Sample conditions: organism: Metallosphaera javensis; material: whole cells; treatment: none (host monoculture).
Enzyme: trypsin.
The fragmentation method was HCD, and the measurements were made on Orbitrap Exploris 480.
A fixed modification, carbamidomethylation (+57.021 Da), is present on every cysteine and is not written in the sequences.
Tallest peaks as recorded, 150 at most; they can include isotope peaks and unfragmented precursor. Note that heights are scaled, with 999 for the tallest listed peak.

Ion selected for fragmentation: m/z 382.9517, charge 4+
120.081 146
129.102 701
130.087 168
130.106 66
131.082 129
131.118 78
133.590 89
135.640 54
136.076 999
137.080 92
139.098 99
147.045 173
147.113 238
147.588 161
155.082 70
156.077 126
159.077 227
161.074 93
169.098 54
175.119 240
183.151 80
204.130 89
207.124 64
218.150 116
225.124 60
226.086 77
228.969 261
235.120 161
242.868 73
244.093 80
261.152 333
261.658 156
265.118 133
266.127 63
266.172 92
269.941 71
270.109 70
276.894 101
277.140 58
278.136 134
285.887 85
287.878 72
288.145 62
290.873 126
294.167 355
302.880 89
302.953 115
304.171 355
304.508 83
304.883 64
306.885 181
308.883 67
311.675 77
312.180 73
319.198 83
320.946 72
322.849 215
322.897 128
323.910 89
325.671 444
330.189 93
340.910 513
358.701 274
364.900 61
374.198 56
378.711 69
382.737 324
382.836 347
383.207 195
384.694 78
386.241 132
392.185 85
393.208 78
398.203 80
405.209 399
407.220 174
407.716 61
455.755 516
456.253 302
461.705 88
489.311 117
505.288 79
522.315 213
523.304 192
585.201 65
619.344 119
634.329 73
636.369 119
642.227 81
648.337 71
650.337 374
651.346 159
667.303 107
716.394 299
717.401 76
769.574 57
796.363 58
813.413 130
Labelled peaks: 147.113: y1 | 218.150: y2 | 319.198: y3 | 619.344: y6 | 716.394: y7 | 358.701: y7²⁺ | 294.167: b2 | 147.588: b2²⁺ | 204.130: b3²⁺ | 261.152: b4²⁺ | 650.337: b5 | 325.671: b5²⁺ | 129.102: y1-H2O | 130.087: y1-NH3 | 277.140: b2-NH3 | 398.203: b6-H2O²⁺ | 266.172: a2 | 270.109: int. PGD | 136.076: immonium Y | 130.106: y1-H2O M+1 | 137.080: immonium Y M+1 | 651.346: b5 M+1 | 717.401: y7 M+1
Top candidate: RHLNEYPGDKTAK
Posterior probability: 0.99
Monoisotopic mass: 1527.7794 Da
Share of listed intensity explained: 35%
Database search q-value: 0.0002
Order not fixed by the main ion series: R1-H2, G8-K10